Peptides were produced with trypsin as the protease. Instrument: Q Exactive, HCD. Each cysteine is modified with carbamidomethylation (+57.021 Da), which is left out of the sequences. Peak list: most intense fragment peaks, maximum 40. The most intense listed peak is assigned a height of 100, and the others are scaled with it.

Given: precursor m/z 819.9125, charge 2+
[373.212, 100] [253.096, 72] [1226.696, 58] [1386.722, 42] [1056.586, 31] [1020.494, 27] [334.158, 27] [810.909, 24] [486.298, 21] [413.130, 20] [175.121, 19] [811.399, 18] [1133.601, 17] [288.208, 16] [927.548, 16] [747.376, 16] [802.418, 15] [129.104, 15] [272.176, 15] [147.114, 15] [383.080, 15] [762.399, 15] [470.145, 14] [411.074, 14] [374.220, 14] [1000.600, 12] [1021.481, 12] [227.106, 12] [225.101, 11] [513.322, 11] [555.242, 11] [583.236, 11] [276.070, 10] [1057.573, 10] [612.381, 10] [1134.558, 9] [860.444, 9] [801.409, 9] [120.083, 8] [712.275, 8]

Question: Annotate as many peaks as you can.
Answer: y1 +R (175.121), y2 +P (272.176), y5 +AGI (513.322), y6 +V (612.381), y9 +SEV (927.548), y10 +E (1056.586), y12 +GI (1226.696), y13 +C (1386.722), y14++ +H (762.399), b2 +DH (253.096), b3 +C (413.130), b4 +G (470.145), b5 +I (583.236), b6 +E (712.275), a2 (225.101), a5 (555.242), precursor-H2O++ (810.909), precursor-NH3++ (811.399)

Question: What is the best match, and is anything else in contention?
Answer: DHCGIESEVVAGIPR (confidence 0.99)